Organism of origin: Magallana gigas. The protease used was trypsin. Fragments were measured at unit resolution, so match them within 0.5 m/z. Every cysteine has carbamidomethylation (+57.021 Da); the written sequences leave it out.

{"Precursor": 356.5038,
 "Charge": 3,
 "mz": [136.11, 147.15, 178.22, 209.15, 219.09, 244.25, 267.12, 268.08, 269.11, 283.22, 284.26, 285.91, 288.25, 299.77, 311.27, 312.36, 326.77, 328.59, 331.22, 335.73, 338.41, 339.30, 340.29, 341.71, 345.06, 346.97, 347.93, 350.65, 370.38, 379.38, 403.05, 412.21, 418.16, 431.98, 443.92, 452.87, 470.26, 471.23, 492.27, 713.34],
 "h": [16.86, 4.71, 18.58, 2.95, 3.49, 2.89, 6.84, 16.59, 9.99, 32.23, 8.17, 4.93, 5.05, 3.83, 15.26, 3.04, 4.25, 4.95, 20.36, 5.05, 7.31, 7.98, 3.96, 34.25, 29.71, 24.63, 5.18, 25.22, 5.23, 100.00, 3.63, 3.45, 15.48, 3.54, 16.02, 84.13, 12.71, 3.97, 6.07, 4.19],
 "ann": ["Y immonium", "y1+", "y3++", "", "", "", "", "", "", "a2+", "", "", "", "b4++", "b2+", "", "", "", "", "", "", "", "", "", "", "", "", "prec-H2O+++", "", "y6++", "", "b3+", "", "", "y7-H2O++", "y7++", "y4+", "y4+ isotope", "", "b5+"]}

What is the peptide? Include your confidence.
  YFTWDAHK (99%)

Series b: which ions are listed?
b2, b3, b4 and b5.

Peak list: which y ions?
y1, y3, y4, y6 and y7.

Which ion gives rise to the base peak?
The ion y6++ accounts for m/z 379.38: the last 6 residues (TWDAHK), charge 2+.